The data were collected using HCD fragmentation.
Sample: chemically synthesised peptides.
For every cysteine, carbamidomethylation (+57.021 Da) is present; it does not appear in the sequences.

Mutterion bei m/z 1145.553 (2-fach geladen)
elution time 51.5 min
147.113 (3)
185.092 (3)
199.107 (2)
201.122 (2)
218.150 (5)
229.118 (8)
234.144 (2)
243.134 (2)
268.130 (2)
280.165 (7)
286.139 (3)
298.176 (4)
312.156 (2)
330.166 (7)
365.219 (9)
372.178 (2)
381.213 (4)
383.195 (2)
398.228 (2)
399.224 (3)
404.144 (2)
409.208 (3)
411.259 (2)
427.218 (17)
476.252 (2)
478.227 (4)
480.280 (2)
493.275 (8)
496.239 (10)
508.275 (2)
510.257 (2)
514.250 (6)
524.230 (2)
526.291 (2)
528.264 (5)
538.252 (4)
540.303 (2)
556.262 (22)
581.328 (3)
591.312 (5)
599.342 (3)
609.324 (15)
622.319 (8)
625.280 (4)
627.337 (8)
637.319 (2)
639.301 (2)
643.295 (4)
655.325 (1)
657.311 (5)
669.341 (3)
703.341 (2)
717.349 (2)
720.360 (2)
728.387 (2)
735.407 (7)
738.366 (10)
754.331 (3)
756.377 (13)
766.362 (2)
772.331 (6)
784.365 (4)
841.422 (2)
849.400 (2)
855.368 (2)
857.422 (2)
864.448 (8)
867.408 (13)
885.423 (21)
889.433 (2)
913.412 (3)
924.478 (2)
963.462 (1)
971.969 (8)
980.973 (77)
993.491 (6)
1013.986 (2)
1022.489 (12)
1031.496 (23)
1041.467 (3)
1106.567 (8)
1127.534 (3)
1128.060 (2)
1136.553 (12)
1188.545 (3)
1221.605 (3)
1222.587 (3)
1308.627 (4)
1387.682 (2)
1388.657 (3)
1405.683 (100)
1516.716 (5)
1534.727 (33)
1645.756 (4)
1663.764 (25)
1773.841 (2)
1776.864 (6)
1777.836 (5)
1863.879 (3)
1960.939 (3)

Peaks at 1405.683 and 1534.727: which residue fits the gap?
Difference 129.044, in line with glutamate (E) (residue mass 129.043).

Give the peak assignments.
y1 at 147.113, y2 at 218.150, y3 at 365.219, y4 at 493.275, y5 at 622.319, y6 at 735.407, y7 at 864.448, y8 at 993.491, y9 at 1106.567, y10 at 1221.605, y11 at 1308.627, y12 at 1405.683, y12++ at 703.341, y13 at 1534.727, y14 at 1663.764, y15 at 1776.864, y16 at 1863.879, y17 at 1960.939, y17++ at 980.973, y18++ at 1031.496, b2 at 229.118, b3 at 330.166, b4 at 427.218, b5 at 514.250, b6 at 627.337, b7 at 756.377, b8 at 885.423, y4-NH3 at 476.252, y12-H2O at 1387.682, y12-NH3 at 1388.657, y13-H2O at 1516.716, y14-H2O at 1645.756, y17-H2O++ at 971.969, y18-H2O++ at 1022.489, b3-H2O at 312.156, b4-H2O at 409.208, b5-H2O at 496.239, b6-H2O at 609.324, b7-H2O at 738.366, b8-H2O at 867.408, a2 at 201.122, a4 at 399.224, a6 at 599.342, a7 at 728.387, a8 at 857.422, precursor-H2O++ at 1136.553, int. PS at 185.092, int. TP at 199.107, int. LE at 243.134, int. TPS-H2O at 268.130, int. PSL-H2O at 280.165, int. TPS at 286.139, int. PSL at 298.176, int. LEE at 372.178, int. PSLEE at 556.262

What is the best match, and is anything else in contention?
IDTPSLEEPSDLEELEQFAK
Confidence in the match: 99%